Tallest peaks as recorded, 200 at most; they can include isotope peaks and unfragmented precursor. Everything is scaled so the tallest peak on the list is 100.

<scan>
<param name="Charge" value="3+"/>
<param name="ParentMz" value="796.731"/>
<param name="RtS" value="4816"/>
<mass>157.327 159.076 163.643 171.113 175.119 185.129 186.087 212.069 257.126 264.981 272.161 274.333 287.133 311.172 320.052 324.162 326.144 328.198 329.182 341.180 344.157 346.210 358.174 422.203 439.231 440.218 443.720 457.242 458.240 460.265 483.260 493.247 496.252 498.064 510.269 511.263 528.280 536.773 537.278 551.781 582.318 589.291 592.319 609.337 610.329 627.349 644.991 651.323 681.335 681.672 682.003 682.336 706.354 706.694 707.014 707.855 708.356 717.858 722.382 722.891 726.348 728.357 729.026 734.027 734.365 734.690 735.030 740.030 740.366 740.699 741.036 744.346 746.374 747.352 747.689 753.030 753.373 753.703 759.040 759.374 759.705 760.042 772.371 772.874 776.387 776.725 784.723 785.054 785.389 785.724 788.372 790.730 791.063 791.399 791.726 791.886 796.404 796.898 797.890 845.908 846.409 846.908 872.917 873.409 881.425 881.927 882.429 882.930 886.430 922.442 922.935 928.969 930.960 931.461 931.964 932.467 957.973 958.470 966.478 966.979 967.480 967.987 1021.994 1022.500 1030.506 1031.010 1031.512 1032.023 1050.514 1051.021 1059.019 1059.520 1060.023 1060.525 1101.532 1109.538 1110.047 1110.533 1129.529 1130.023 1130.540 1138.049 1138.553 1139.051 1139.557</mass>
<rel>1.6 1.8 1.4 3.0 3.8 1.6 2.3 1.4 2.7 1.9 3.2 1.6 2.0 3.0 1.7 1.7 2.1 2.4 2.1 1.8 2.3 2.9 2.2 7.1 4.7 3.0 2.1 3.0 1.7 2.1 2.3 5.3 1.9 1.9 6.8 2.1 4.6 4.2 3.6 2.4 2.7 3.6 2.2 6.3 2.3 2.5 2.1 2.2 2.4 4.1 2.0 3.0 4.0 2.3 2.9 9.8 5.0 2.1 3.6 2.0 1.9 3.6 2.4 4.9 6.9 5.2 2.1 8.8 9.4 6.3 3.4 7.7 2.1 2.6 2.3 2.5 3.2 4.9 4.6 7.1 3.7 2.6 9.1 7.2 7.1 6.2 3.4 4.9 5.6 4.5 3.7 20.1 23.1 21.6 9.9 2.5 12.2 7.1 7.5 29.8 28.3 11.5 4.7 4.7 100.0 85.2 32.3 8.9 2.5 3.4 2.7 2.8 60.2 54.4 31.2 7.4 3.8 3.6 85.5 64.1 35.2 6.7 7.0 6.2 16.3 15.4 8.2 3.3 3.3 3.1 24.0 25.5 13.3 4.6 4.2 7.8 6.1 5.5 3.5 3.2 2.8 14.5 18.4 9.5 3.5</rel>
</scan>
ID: LGTGQAVAFENIDK(cm)APEERER
Estimated confidence: 75%
Peak assignments:
159.076  internal GT
171.113  b2
175.119  y1
186.087  internal GQ
257.126  internal GQA
272.161  b3
287.133  y2-NH3
311.172  b4-H2O
329.182  b4
344.157  internal GTGQ
358.174  internal TGQA
439.231  b5-H2O
440.218  b5-NH3
443.720  y7++
457.242  b5
460.265  y3
510.269  b6-H2O
528.280  b6
536.773  y8++
537.278  y8++ isotope
609.337  b7-H2O
627.349  b7
707.855  y11++
708.356  y11++ isotope
740.030  y19+++
740.366  y19+++ isotope
740.699  y19+++ 2nd isotope
741.036  y19+++ 3rd isotope
759.040  y20+++
759.374  y20+++ isotope
759.705  y20+++ 2nd isotope
760.042  y20+++ 3rd isotope
772.371  y12++
772.874  y12++ isotope
790.730  prec-H2O+++
791.063  prec-H2O+++ isotope
791.399  prec-H2O+++ 2nd isotope
845.908  y13++
846.409  y13++ isotope
846.908  y13++ 2nd isotope
872.917  y14-NH3++
881.425  y14++
881.927  y14++ isotope
882.429  y14++ 2nd isotope
882.930  y14++ 3rd isotope
922.442  y15-NH3++
930.960  y15++
931.461  y15++ isotope
931.964  y15++ 2nd isotope
932.467  y15++ 3rd isotope
957.973  y16-NH3++
958.470  y16-NH3++ isotope
966.478  y16++
966.979  y16++ isotope
967.480  y16++ 2nd isotope
967.987  y16++ 3rd isotope
1021.994  y17-NH3++
1022.500  y17-NH3++ isotope
1030.506  y17++
1031.010  y17++ isotope
1031.512  y17++ 2nd isotope
1032.023  y17++ 3rd isotope
1050.514  y18-NH3++
1051.021  y18-NH3++ isotope
1059.019  y18++
1059.520  y18++ isotope
1060.023  y18++ 2nd isotope
1060.525  y18++ 3rd isotope
1109.538  y19++
1110.047  y19++ isotope
1129.529  y20-NH3++
1130.023  y20-NH3++ isotope
1138.049  y20++
1138.553  y20++ isotope
1139.051  y20++ 2nd isotope
1139.557  y20++ 3rd isotope

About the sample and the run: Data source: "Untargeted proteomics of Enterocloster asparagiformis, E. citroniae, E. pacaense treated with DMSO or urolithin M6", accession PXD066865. Proteins were cut into peptides with trypsin. The mass spectrometer used for acquisition was Orbitrap Fusion.